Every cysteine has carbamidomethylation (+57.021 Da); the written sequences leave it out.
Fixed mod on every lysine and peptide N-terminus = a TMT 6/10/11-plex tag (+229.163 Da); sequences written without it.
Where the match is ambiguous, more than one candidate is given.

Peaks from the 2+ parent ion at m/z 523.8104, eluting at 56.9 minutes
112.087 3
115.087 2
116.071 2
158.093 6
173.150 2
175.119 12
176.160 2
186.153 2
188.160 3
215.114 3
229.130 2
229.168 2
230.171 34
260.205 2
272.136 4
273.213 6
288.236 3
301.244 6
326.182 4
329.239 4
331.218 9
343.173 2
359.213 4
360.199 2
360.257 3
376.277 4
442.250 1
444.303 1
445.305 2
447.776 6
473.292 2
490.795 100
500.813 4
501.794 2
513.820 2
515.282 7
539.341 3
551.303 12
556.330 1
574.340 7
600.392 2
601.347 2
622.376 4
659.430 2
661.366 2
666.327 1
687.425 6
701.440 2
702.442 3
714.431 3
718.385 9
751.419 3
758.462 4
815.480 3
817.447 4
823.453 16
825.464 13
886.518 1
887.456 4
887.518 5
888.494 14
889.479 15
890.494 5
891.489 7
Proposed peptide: VGSTLAGGR
Probability: 99%
Chemical formula: C41[13C]4H80N13[15N]O14 | Mass error: -2.0 ppm | Explained intensity: 27% | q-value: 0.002 | Precursor neutral mass: 1045.606 Da
Peak identities: [(112.087, "imm(R-NH3)"), (158.093, "y1-NH3"), (175.119, "y1"), (215.114, "y2-NH3"), (230.171, "tag ion"), (272.136, "y3-NH3"), (301.244, "a1"), (329.239, "b1"), (343.173, "y4-NH3"), (360.199, "y4"), (473.292, "b3"), (556.330, "b4-H2O"), (574.340, "b4"), (659.430, "a5"), (661.366, "y7"), (687.425, "b5"), (718.385, "y8"), (758.462, "b6"), (815.480, "b7")]

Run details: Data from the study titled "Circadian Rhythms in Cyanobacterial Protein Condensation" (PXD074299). Sample origin: Synechococcus elongatus PCC 7942 = FACHB-805. The study asks how the circadian clock controls glycogen metabolism in the cyanobacterium Synechococcus elongatus PCC 7942, focusing on rhythmic condensation of glycogen synthase GlgA. Cells collected at dawn and dusk were separated into insoluble pellet and soluble supernatant fractions, and their proteomes were compared by TMT-labelled quantitative proteomics. Sample conditions: strain: PCC 7942; time: dusk; extract: insoluble pellet fraction. Digestion enzyme: trypsin. How were the spectra acquired? On Orbitrap Fusion Lumos, using HCD.